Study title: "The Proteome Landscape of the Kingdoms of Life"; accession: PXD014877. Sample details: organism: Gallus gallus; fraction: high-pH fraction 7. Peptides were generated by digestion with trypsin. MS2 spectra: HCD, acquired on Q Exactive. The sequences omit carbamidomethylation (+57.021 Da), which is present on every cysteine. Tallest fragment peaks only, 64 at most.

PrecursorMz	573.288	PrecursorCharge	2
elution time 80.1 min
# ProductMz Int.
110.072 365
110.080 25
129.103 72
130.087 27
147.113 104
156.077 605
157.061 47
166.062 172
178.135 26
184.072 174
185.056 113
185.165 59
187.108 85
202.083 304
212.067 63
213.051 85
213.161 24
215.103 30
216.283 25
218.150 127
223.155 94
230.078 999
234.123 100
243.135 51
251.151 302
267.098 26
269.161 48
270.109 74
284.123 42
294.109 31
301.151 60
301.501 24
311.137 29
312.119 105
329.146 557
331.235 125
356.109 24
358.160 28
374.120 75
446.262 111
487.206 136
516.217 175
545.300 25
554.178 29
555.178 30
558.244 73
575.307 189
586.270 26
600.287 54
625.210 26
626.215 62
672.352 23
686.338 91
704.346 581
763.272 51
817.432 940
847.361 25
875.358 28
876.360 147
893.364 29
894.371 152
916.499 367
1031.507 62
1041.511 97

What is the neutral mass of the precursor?
The calculation (m/z − 1.00728) × 2 returns 1144.561 Da.

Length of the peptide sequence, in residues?
It has 10 residues.

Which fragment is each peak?
m/z 129.103: y1-18
m/z 130.087: y1-17
m/z 147.113: y1
m/z 185.165: internal VI-28
m/z 187.108: internal DV-28
m/z 202.083: a2
m/z 212.067: b2-18
m/z 213.051: b2-17
m/z 213.161: internal VI
m/z 215.103: internal DV
m/z 218.150: y2
m/z 230.078: b2
m/z 243.135: internal IE
m/z 301.151: a3
m/z 311.137: b3-18
m/z 312.119: b3-17
m/z 329.146: b3
m/z 331.235: y3
m/z 356.109: internal EED-18
m/z 358.160: internal EDL
m/z 374.120: internal EED
m/z 446.262: y4
m/z 487.206: internal IEED
m/z 575.307: y5
m/z 686.338: y6-18
m/z 704.346: y6
m/z 817.432: y7
m/z 916.499: y8

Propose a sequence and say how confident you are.
NDVIEEDLAK - 0.99

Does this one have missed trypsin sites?
Missed cleavages: none.

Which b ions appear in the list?
b2 and b3.

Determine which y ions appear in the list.
y1, y2, y3, y4, y5, y6, y7 and y8.